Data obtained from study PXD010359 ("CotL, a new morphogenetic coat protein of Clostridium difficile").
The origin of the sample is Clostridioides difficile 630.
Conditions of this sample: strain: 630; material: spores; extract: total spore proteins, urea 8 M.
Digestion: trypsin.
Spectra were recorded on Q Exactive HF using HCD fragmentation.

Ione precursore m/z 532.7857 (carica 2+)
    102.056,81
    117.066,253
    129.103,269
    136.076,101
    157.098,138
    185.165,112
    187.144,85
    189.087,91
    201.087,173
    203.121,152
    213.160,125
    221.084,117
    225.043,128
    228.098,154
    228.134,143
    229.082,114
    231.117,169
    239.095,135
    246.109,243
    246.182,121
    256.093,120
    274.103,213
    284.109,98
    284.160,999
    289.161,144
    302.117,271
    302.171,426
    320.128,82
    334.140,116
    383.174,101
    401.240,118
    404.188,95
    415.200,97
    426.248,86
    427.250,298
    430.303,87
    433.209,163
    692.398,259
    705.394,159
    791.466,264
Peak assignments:
mz,ion
102.056,imm(E)
117.066,a1
129.103,y1-18
246.109,a2
246.182,y2
256.093,b2-18
274.103,b2
334.140,int. FDA
430.303,y4
433.209,int. VFDA
692.398,y6
791.466,y7
Proposed peptide: [Carbamidomethyl]-SEVFDAIVK
Estimated confidence: leaning, 65%
Other contenders: SE[Carbamidomethyl]VFDAIVK (doubtful, 10%)
The peaks do not settle the modification site.
Neutral mass: 1063.557 Da